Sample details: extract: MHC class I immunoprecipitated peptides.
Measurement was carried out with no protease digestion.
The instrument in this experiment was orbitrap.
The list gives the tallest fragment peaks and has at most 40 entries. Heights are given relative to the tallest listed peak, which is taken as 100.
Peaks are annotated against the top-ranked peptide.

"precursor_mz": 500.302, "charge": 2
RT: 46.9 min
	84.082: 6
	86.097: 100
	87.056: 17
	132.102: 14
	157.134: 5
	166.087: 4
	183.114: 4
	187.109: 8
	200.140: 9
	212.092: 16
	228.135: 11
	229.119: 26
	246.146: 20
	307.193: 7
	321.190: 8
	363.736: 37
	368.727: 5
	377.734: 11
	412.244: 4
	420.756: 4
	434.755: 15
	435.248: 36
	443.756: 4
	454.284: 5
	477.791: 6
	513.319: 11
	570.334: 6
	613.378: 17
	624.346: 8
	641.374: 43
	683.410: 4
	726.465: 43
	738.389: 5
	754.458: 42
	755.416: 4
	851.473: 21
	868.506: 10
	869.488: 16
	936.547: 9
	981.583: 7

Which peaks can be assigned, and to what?
y1 +L	132.102
y2 +N	246.146
b4	513.319
b5 +G	570.334
b6 +A	641.374
b6++	321.190
b7 +L	754.458
b7++	377.734
b8 +N	868.506
b8++	434.755
y2-H2O	228.135
y2-NH3	229.119
b6-NH3	624.346
b7-H2O++	368.727
b8-NH3	851.473
a6	613.378
a7	726.465
K-NH3 immonium	84.082
L/I immonium	86.097
N immonium	87.056

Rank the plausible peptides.
KRVEGALNL
Reliability: 95%